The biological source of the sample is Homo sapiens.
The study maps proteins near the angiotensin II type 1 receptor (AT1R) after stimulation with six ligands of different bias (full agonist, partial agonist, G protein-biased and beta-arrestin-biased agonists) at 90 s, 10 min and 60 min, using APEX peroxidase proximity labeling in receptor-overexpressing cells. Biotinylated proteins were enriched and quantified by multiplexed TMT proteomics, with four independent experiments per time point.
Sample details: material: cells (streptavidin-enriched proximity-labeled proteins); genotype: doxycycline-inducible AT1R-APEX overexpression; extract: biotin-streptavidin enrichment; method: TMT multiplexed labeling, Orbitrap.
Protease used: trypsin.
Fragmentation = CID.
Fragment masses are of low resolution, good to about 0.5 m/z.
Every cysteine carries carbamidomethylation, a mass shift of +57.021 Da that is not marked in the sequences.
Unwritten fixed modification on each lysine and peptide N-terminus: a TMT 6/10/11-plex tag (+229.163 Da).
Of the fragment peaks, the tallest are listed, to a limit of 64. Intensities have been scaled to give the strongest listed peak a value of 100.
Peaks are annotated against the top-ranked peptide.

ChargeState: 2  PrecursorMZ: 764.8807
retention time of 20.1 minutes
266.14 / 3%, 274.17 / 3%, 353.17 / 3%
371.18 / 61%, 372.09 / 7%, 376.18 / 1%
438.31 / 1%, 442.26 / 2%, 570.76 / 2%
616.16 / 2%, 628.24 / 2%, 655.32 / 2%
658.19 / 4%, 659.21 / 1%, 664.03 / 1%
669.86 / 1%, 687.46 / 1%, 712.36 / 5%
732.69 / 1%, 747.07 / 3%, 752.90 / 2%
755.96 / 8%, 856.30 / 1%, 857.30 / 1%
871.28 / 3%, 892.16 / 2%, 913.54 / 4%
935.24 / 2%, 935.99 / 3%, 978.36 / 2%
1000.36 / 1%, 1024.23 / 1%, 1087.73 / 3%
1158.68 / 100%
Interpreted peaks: 274.17 [y3 +PAS]; 371.18 [y4 +P]; 616.16 [y7 +SSA]; 871.28 [y10 +PSA]; 658.19 [b4]; 913.54 [b7 +PSA]; 1087.73 [b9 +SS]; 1158.68 [b10 +A]; 353.17 [y4-H2O]; 755.96 [precursor-H2O(2+)]; 372.09 [y4 isotope]; 659.21 [b4 isotope]
Potential peptides:
* AEPMPSASSAPPAS, confident, 99%
Modified residues: only the fixed ones; Theoretical neutral mass: 1527.7442 Da; Precursor mass error: +1.7 ppm; Bond coverage: 5 of 13; Protein: Hepatocyte growth factor-regulated tyrosine kinase substrate (HGS, O14964); Protein's organism: Homo sapiens; Precursor neutral mass: 1527.747 Da